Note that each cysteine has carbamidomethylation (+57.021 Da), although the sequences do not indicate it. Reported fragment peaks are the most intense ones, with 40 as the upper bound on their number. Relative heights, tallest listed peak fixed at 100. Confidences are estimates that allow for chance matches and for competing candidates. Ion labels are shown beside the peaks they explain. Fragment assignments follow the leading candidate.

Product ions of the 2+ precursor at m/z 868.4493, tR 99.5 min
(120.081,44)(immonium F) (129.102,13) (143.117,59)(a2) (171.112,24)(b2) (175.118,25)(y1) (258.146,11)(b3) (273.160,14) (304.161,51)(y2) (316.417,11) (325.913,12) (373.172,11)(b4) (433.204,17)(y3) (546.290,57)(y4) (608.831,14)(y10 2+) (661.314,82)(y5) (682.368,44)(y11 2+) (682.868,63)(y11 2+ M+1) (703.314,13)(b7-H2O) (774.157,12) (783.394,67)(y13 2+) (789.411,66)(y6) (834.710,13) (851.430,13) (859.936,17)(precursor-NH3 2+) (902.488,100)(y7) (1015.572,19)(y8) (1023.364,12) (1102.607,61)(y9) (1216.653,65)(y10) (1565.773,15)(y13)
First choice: GISDFNSILKDIEER [0.99]
Mods: none; Theoretical neutral mass: 1734.8788 Da; Error: +3.0 ppm; Bond coverage: 13 of 14; Protein match: Enoyl-[acyl-carrier-protein] reductase [NADH] FabI (fabI, P54616); Location: 201-215; Species: Bacillus subtilis; Measured neutral mass: 1734.884 Da; Order not fixed by the main ion series: G1-I2

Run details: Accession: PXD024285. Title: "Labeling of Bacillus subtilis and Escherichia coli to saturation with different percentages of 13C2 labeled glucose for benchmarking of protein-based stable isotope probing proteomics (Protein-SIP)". Species listed for the study: Escherichia coli and Bacillus subtilis subsp. subtilis 6051-HGW. Sample details: strain: ATCC 6051; material: cells; medium: Bacillus minimal medium with glucose; treatment: glucose-2-13C labeling; dose: 0% 13C2 glucose (natural abundance). Proteolytic enzyme: trypsin. The peptide ions were fragmented by HCD; the mass spectrometer was Q Exactive Plus.